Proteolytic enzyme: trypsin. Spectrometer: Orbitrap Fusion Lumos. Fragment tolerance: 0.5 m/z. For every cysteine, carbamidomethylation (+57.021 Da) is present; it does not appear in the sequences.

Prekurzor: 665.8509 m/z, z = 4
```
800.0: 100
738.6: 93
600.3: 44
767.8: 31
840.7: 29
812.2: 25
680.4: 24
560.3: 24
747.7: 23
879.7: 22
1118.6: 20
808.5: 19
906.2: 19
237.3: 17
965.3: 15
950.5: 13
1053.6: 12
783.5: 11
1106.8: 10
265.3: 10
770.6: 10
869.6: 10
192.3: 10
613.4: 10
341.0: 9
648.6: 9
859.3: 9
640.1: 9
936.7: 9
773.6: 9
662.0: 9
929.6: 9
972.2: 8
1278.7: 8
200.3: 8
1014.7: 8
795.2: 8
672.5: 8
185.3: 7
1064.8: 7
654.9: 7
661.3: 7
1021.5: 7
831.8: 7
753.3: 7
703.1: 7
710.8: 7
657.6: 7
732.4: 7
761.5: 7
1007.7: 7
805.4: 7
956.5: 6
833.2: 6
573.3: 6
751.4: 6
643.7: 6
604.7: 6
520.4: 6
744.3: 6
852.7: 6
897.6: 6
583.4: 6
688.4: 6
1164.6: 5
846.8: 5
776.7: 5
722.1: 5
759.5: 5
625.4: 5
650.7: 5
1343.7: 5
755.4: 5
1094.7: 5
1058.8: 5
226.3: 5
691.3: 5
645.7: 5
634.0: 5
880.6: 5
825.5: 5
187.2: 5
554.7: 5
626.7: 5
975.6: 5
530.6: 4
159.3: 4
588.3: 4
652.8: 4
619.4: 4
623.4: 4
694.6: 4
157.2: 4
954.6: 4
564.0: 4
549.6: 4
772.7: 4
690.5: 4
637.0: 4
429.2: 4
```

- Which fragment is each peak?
  y(5) (583.4), y(6) (680.4), y(6)++ (341.0), y(7) (751.4), y(8) (808.5), y(9) (879.7), y(10) (950.5), y(11) (1021.5), y(12) (1118.6), y(19)++ (936.7), y(20)++ (972.2), y(20)+++ (648.6), y(21)++ (1007.7), y(23)++ (1106.8), b(2) (265.3), y(1)-H2O (157.2), b(11)-H2O (1053.6), a(2) (237.3), y(9) isotope (880.6)

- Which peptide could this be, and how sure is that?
  1. YTPSPTAAGPKFVPKPAAAGAPSSFSR	almost certain, 99%

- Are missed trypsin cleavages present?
  Cleavage did not occur after K11; the total is 1.

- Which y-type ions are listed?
  y5, y6, y7, y8, y9, y10, y11, y12, y19, y20, y21 and y23.

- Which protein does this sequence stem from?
  Zyxin (ZYX, A0A6J0VI19), residues 275 to 301.

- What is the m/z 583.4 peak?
  m/z 583.4 corresponds to y(5), i.e. the last 5 residues (SSFSR), charge 1+.